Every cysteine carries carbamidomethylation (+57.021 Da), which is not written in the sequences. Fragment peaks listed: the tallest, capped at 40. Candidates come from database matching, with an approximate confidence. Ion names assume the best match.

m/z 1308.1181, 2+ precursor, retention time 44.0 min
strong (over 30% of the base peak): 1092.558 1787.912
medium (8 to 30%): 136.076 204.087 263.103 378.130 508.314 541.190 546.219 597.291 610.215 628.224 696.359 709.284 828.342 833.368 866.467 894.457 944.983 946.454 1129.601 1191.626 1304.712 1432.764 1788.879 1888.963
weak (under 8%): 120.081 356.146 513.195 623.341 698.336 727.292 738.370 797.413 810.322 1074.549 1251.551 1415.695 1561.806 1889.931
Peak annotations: 120.08 imm. F; 136.08 imm. Y; 263.10 b2+; 356.15 PEE internal; 378.13 b3+; 508.31 y4+; 513.20 a4+; 541.19 b4+; 597.29 PEEGAL internal; 610.22 b5-H2O+; 623.34 y5+; 628.22 b5+; 709.28 b6-H2O+; 727.29 b6+; 738.37 y6+; 828.34 b7+; 866.47 y7+; 894.46 y16++; 944.98 y17++; 1074.55 y9-H2O+; 1092.56 y9+; 1191.63 y10+; 1304.71 y11+; 1432.76 y13+; 1561.81 y14+; 1787.91 y16+; 1888.96 y17+
Sequence: DFDYSVTPEEGALVPEKDDTFLK
Confidence: very strong, 99%
Alternative assignments: -
Modifications: none
Calculated mass: 2614.2326 Da
Bond coverage: 15 of 22
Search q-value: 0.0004
From protein: Oxysterol-binding protein homolog 4 (KES1, P35844)
Observed mass: 2614.222 Da

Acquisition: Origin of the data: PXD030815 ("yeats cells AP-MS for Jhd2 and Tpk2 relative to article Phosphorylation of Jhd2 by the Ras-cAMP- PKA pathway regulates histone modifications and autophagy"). This sample is of Saccharomyces cerevisiae origin. Conditions of this sample: material: affinity-purified protein complexes from cell lysate; medium: YPD rich medium; time: grown to OD600 1.0; extract: anti-FLAG or IgG bead affinity purification, on-bead trypsin digest. Digest: trypsin. Fragment spectra were generated by HCD and measured on Q Exactive HF.